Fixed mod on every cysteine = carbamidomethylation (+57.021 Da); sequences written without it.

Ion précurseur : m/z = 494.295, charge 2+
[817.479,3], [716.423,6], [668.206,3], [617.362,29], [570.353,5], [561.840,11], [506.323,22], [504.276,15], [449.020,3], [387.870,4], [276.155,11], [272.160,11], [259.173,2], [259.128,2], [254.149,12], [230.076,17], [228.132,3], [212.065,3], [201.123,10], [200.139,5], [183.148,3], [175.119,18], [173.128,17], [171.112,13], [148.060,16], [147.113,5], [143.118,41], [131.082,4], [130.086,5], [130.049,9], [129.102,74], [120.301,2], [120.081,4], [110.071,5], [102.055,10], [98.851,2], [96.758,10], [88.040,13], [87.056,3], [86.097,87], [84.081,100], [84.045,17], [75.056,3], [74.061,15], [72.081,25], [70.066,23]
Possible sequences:
1. GITVLSLER	very strong, 98%
PTMs: none; Formula: C43H78N12O14; Theoretical neutral mass: 986.5760 Da; Cleavages seen: 5 of 8; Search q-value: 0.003; Protein: Choline/carnitine acyltransferase domain-containing protein (TRIADDRAFT_33379, B3SCI6); Residues: 258-266; Residues the ladder does not order: G1-I2, S6-E8
Interpreted peaks:
imm. V: 72.081
imm. T: 74.061
imm. E-H2O: 84.045
imm. L/I: 86.097
imm. E: 102.055
a2: 143.118
b2: 171.112
y1: 175.119
b3-H2O: 254.149
b3: 272.160
y4: 504.276
y5: 617.362
y6: 716.423
y7: 817.479

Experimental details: Origin (species): Trichoplax sp. H2. Sample details: material: whole animals. The protease used was trypsin. Instrument = Q Exactive; fragmentation = HCD.